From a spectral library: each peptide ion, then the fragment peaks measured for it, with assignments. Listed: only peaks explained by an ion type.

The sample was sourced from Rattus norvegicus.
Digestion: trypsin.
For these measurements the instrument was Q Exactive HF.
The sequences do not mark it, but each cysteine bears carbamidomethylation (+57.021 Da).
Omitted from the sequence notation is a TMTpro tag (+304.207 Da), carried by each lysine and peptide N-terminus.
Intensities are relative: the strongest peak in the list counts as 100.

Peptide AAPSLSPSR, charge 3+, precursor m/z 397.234
112.087 (I=3) [imm R-NH3]
158.092 (I=8) [y1-NH3+]
173.128 (I=6) [internal SL-CO]
175.119 (I=22) [y1+]
183.113 (I=2) [internal SL-H2O]
201.123 (I=2) [internal SL]
245.124 (I=15) [y2-NH3+]
262.151 (I=15) [y2+]
298.173 (I=2) [internal PSL]
305.214 (I=17) [intact tag]
348.256 (I=34) [a1+]
376.251 (I=100) [b1+]
391.233 (I=1) [parent-H2O+++]
516.346 (I=9) [a3+]
541.309 (I=21) [y5-H2O+]
542.293 (I=2) [y5-NH3+]
559.319 (I=72) [y5+]
603.378 (I=63) [a4+]
613.362 (I=22) [b4-H2O+]
631.373 (I=25) [b4+]
796.432 (I=2) [y8-H2O+]
Confidence: highly likely

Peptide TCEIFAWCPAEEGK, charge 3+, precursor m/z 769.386
120.081 (I=32) [imm F]
141.102 (I=10) [internal PA-CO]
159.092 (I=62) [imm W]
169.097 (I=13) [internal PA]
173.092 (I=1) [internal AE-CO]
201.087 (I=2) [internal AE]
219.113 (I=2) [internal FA]
230.129 (I=2) [internal AW-CO]
241.082 (I=1) [internal EE-H2O]
258.124 (I=4) [internal AW]
259.093 (I=2) [internal EE]
298.140 (I=10) [internal PAE]
305.215 (I=7) [intact tag]
319.123 (I=3) [internal WC-CO]
329.128 (I=9) [internal CPA]
347.117 (I=3) [internal WC]
406.262 (I=5) [b1+]
427.182 (I=6) [internal PAEE]
451.320 (I=16) [y1+]
458.171 (I=3) [internal CPAE]
508.342 (I=42) [y2+]
566.292 (I=5) [b2+]
619.374 (I=6) [y3-H2O+]
637.384 (I=30) [y3+]
667.341 (I=4) [a3+]
695.336 (I=52) [b3+]
748.417 (I=6) [y4-H2O+]
766.427 (I=24) [y4+]
780.425 (I=12) [a4+]
790.409 (I=1) [b4-H2O+]
808.419 (I=82) [b4+]
837.464 (I=18) [y5+]
916.506 (I=7) [y6-H2O+]
927.493 (I=7) [a5+]
934.517 (I=88) [y6+]
955.488 (I=55) [b5+]
998.530 (I=6) [a6+]
1026.525 (I=100) [b6+]
1076.537 (I=3) [y7-H2O+]
1094.547 (I=16) [y7+]
1184.610 (I=8) [a7+]
1212.605 (I=18) [b7+]
1344.639 (I=4) [a8+]
1372.636 (I=9) [b8+]
Confidence: almost certain

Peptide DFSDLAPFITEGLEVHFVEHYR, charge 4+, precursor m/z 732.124
110.071 (I=8) [imm H]
120.081 (I=16) [imm F]
136.076 (I=4) [imm Y]
158.092 (I=3) [y1-NH3+]
175.119 (I=4) [y1+]
217.134 (I=23) [internal PF-CO]
245.129 (I=23) [internal PF]
288.119 (I=3) [internal TEG]
300.156 (I=2) [internal DLA]
305.215 (I=3) [intact tag]
338.183 (I=3) [y2+]
358.213 (I=5) [internal PFI]
401.201 (I=2) [internal ITEG]
420.242 (I=9) [b1+]
459.261 (I=2) [internal PFIT]
475.242 (I=8) [y3+]
567.310 (I=5) [b2+]
604.284 (I=7) [y4+]
636.332 (I=6) [b3-H2O+]
645.323 (I=2) [internal PFITEG]
654.343 (I=4) [b3+]
703.353 (I=11) [y5+]
751.359 (I=4) [b4-H2O+]
757.873 (I=4) [y12++]
769.369 (I=100) [b4+]
850.419 (I=23) [y6+]
854.459 (I=3) [a5+]
882.453 (I=28) [b5+]
925.497 (I=3) [a6+]
935.487 (I=2) [b6-H2O+]
953.491 (I=30) [b6+]
970.453 (I=2) [y7-NH3+]
987.000 (I=11) [y16++]
987.482 (I=42) [y7+]
1086.549 (I=18) [y8+]
1215.591 (I=18) [y9+]
1328.675 (I=6) [y10+]
1385.698 (I=25) [y11+]
1496.729 (I=5) [y12-H2O+]
1514.740 (I=8) [y12+]
1597.772 (I=3) [y13-H2O+]
1615.787 (I=42) [y13+]
1728.873 (I=22) [y14+]
1857.921 (I=2) [y15-H2O+]
1875.940 (I=12) [y15+]
1954.977 (I=3) [y16-H2O+]
1972.995 (I=3) [y16+]
Confidence: almost certain